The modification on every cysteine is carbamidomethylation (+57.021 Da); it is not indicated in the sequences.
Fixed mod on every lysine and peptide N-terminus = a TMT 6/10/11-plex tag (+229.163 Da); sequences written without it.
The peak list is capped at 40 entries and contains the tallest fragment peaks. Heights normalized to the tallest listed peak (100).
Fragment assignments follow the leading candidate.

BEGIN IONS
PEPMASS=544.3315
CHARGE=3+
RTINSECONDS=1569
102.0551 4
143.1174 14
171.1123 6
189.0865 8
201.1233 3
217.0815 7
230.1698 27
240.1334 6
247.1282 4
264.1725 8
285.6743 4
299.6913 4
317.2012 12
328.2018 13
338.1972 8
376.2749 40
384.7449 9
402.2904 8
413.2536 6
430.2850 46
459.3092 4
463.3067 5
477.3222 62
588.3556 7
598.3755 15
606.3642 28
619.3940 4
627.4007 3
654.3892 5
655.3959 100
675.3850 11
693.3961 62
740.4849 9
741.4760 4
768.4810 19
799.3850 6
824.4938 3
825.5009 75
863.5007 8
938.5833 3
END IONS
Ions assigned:
  376.2749 y1 +K
  477.3222 y2 +T
  606.3642 y3 +E
  693.3961 y4 +S
  863.5007 y6 +GL
  317.2012 b1 +S
  430.2850 b2 +L
  598.3755 b4 +PA
  655.3959 b5 +G
  768.4810 b6 +L
  825.5009 b7 +G
  938.5833 b8 +L
  459.3092 y2-H2O
  588.3556 y3-H2O
  675.3850 y4-H2O
  338.1972 y4-H2O²⁺
  402.2904 a2
  627.4007 a5
  740.4849 a6
  143.1174 int(GL-CO)
  171.1123 int(GL)
  189.0865 int(SE-CO)
  201.1233 int(LS)
  217.0815 int(SE)
  102.0551 imm. E
  230.1698 whole tag
Leading candidate: SLPAGLGLSETK
Certainty: 0.99
Backbone bonds with an ion: 10 of 11 | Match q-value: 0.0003 | Measured neutral mass: 1629.973 Da | Stretches of unproven order: P3-A4

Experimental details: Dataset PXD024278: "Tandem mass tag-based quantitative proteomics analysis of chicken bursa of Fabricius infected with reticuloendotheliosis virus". This sample is of Gallus gallus origin. Experimental condition: strain: specific-pathogen-free chicken; material: bursa of Fabricius; fraction: 8. Digestion protease: trypsin. Acquired on Q Exactive Plus with HCD.